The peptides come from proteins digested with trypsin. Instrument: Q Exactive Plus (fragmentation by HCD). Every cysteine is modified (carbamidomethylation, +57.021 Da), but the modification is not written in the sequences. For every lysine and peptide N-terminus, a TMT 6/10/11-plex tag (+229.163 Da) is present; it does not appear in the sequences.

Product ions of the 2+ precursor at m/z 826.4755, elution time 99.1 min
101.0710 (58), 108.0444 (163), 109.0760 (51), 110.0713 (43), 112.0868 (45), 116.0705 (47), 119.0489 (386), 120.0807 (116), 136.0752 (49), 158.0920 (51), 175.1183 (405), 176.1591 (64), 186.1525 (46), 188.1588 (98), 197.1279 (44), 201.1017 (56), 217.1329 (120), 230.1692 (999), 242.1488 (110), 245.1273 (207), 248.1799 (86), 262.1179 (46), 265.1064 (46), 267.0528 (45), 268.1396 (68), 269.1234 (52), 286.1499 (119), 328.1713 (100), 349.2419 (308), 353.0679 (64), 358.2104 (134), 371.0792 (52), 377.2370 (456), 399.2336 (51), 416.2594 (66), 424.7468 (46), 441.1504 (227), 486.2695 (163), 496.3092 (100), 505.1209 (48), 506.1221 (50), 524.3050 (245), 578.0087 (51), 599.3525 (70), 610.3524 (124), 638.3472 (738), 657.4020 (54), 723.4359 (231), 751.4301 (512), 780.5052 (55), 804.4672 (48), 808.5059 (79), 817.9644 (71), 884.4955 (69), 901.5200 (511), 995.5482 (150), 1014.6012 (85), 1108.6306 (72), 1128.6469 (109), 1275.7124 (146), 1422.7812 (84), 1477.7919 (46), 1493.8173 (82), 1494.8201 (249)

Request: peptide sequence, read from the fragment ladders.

Since the precursor at m/z 826.4755 has charge 2+, its neutral mass is 1650.936 Da.

y ladder from the C-terminus, baseline water + proton = 19.018:
y1 175.1183: +156.1005 = R
y3 416.2594: +241.1411 = a gap that could be L/I + Q
y5 657.4020: +241.1426 = a gap that could be L/I + Q
y6 804.4672: +147.0652 = F
y7 901.5200: +97.0528 = P
y8 1014.6012: +113.0812 = L/I
y9 1128.6469: +114.0457 = N
y10 1275.7124: +147.0655 = F
Intact peptide (MH+) less the final y ion: 376.23 = F with the terminal +229.16

We read the b series from the N-terminus, starting from a proton (1.007):
b1 377.2370: +376.2297 = F with the terminal +229.16
b2 524.3050: +147.0680 = F
b3 638.3472: +114.0422 = N
b4 751.4301: +113.0829 = L/I
b6 995.5482: +244.1181 = a gap that could be F + P, or L/I + M
b7 1108.6306: +113.0824 = L/I

The complement of y 416.2594 lies 128.06 from b 1108.6306: Q

That gives FFNLPFLQ{241.1411}R; these steps do not settle the rest. I and L are not distinguished.

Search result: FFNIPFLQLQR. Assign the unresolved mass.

LQ accounts for the 241.1411 gap (calc. 241.143).
The whole peptide comes to 1650.945 Da, against 1650.936 measured.

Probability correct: 0.99
Peaks accounted for: 101.0710 is Q immonium, 112.0868 is R-NH3 immonium, 120.0807 is F immonium, 158.0920 is y1-NH3, 175.1183 is y1, 217.1329 is internal PF-CO, 230.1692 is intact tag, 242.1488 is internal LQ, 245.1273 is internal PF, 262.1179 is internal FN, 286.1499 is y2-NH3, 349.2419 is a1, 358.2104 is internal IPF, 377.2370 is b1, 399.2336 is y3-NH3, 416.2594 is y3, 486.2695 is internal PFLQ, 496.3092 is a2, 524.3050 is b2, 599.3525 is internal PFLQL, 610.3524 is a3, 638.3472 is b3, 657.4020 is y5, 723.4359 is a4, 751.4301 is b4, 804.4672 is y6, 817.9644 is precursor-NH3++, 884.4955 is y7-NH3, 901.5200 is y7, 995.5482 is b6, 1014.6012 is y8, 1108.6306 is b7, 1128.6469 is y9, 1275.7124 is y10